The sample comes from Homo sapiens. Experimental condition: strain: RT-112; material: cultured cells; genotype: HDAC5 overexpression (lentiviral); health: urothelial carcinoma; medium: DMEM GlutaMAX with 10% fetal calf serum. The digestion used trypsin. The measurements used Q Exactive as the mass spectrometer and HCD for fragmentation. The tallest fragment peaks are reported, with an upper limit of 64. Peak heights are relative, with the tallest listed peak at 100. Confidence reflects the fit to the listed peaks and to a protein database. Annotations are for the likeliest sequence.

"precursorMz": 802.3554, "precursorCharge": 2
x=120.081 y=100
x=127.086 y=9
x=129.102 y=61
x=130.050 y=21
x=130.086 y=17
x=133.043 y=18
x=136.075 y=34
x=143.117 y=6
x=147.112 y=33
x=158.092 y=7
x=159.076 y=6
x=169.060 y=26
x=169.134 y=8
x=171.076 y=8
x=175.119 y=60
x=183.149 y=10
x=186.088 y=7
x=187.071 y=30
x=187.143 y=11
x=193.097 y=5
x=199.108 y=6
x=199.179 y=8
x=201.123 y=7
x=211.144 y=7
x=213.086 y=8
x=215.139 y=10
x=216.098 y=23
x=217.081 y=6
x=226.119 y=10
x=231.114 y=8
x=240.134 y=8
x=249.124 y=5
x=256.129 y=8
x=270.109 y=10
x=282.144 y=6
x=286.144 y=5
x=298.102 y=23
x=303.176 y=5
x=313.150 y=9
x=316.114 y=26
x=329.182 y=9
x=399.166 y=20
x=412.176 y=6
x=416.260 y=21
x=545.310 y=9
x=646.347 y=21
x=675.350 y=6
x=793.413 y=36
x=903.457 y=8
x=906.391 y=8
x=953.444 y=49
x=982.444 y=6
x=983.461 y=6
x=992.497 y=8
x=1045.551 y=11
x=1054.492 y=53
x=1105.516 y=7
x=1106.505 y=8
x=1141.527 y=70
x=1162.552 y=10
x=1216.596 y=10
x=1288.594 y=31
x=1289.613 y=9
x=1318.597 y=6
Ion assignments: {"y1 +R": 175.12, "y2 +Q": 303.18, "y3 +L": 416.26, "y4 +E": 545.31, "y5 +T": 646.35, "y6 +F": 793.41, "y7 +C(+57.02)": 953.44, "y8 +T": 1054.49, "y9 +S": 1141.53, "y10 +F": 1288.59, "b2 +EG": 187.07, "b3 +E": 316.11, "y1-17": 158.09, "b2-18": 169.06, "b3-18": 298.10, "a2": 159.08, "internal FT-18": 231.11, "internal FT": 249.12, "imm(F)": 120.08, "imm(C(cam))": 133.04}
Proposed sequence: EGEFSTC(+57.02)FTELQR
Estimated probability: 99%
Modifications: carbamidomethylation on C7; Calculated monoisotopic mass: 1602.6984 Da; Bonds covered: 11 of 12